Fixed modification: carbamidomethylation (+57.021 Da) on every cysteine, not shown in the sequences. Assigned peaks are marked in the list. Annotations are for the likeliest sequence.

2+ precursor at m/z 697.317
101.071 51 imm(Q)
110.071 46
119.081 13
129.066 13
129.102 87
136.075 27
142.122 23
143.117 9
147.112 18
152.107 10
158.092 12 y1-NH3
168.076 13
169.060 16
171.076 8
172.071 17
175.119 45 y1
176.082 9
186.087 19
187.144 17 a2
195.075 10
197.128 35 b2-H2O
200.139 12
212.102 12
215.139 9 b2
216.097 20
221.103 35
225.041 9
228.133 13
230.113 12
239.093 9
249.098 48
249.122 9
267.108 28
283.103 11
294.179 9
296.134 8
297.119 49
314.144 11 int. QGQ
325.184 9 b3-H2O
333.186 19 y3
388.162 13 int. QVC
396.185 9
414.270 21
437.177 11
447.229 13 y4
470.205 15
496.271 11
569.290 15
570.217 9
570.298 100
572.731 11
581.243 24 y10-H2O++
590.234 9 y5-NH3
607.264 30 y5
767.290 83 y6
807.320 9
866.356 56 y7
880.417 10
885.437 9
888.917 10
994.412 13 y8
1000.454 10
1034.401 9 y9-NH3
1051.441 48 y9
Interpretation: LTQGQVCCNGTR (confidence 99%)
Modified residues: only the fixed ones; Calculated monoisotopic mass: 1392.6238 Da; Intensity explained: 37%; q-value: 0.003; Neutral mass: 1392.619 Da; Termini: one end was not made by the enzyme; Residues whose order the peaks leave open: L1-T2, G10-T11

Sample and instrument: Sample conditions: genotype: wild type. Protease: trypsin. The fragmentation method was HCD.